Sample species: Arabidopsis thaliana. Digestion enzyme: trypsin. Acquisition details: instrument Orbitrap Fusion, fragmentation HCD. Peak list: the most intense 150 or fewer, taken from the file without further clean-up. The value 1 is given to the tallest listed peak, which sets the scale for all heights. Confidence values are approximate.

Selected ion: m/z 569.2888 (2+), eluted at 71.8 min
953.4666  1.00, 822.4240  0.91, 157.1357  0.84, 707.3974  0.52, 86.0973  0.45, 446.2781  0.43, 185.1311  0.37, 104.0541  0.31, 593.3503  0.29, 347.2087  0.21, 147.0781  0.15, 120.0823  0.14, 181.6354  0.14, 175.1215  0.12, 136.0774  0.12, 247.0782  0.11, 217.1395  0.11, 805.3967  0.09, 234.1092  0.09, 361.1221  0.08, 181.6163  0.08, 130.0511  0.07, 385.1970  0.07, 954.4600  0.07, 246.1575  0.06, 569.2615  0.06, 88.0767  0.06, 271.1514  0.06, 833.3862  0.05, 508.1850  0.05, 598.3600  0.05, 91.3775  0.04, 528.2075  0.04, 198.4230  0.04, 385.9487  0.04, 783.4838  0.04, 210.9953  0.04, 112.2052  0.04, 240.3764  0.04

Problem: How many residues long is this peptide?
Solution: The peptide has 10 residues.

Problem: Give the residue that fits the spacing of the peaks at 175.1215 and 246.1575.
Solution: gap=71.0360; residue=alanine (A); residue mass=71.0371

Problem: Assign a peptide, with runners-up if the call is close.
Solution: ALMDNFVTAR
ID confidence: near certain

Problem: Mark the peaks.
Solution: imm. L/I (86.0973), imm. M (104.0541), imm. F (120.0823), a2+ (157.1357), y1+ (175.1215), b2+ (185.1311), y2+ (246.1575), int(MD) (247.0782), y3+ (347.2087), int(MDN) (361.1221), y4+ (446.2781), y5+ (593.3503), y6+ (707.3974), y7-NH3+ (805.3967), y7+ (822.4240), y8+ (953.4666)

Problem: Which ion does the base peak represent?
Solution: m/z 953.4666 is identified as y8+, representing the last 8 residues (MDNFVTAR), charge 1+.

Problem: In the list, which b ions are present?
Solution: b2.